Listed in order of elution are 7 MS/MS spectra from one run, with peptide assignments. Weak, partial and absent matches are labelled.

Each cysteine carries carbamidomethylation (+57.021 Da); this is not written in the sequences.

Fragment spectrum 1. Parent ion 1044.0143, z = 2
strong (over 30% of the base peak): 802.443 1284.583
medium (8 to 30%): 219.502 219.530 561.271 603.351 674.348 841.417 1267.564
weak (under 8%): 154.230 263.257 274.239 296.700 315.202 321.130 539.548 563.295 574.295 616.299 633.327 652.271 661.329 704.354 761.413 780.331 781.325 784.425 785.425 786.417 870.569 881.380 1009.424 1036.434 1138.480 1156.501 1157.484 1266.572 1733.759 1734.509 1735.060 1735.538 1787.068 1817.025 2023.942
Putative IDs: no peptide assigned

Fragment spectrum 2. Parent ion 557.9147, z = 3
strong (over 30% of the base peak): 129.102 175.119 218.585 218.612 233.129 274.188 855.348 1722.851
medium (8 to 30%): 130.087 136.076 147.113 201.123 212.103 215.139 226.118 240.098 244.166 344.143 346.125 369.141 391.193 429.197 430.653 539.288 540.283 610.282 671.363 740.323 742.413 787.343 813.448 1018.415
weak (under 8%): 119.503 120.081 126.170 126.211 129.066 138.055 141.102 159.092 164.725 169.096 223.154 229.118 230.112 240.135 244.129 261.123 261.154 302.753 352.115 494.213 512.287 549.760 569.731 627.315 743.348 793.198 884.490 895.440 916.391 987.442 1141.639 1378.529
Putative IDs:
1. QQEIEQECDDHIK, probability 0.90
Fragment matches: 147.113 (y1), 512.287 (y4), 627.315 (y5), 787.343 (y6), 916.391 (y7), 129.102 (y1-18), 130.087 (y1-17), 240.098 (b2-17), 369.141 (b3-17), 610.282 (b5-18)

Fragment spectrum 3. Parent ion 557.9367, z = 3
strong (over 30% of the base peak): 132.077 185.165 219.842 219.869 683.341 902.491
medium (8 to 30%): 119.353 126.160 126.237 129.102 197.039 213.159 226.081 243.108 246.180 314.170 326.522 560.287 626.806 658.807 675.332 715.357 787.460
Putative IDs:
1. NGALANGHAKPNGYCK, probability 0.60
Fragment matches: 658.807 (y12^2), 715.357 (y13^2), 243.108 (b3), 683.341 (b14^2), 129.102 (y1-18), 226.081 (b3-17)

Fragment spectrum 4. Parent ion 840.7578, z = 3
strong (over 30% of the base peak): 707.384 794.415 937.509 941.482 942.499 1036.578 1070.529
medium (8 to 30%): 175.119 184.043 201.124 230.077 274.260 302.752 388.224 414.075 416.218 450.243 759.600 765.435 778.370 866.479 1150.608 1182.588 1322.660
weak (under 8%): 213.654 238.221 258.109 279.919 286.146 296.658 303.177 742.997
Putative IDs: no confident match

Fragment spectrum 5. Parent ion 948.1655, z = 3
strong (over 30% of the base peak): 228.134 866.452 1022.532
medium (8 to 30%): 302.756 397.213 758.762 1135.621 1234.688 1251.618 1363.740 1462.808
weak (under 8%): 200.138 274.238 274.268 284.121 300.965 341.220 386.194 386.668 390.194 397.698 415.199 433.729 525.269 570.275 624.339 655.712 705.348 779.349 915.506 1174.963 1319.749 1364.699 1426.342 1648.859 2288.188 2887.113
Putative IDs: no peptide assigned

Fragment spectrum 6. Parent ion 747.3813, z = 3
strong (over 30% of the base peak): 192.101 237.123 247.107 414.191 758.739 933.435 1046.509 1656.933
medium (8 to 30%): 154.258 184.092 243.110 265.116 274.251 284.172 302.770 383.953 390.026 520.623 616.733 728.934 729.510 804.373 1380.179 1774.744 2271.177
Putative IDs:
1. YTVNQLFTNLLEEYVEHK, probability 0.90
Fragment matches: 284.172 (y2), 804.373 (y6), 933.435 (y7), 1046.509 (y8), 265.116 (b2), 247.107 (b2-18), 237.123 (a2)

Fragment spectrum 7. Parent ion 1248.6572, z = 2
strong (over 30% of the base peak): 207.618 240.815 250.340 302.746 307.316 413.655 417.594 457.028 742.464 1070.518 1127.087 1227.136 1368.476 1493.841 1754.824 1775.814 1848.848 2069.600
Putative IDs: no reliable match

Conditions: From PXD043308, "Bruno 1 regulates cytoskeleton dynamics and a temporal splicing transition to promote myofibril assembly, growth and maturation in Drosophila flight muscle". Origin (species): Drosophila melanogaster. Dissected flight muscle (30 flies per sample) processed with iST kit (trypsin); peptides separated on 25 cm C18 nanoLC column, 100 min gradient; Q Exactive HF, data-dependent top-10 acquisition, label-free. The sample: material: flight muscle. Digestion protease: trypsin. Instrument: Q Exactive HF, HCD.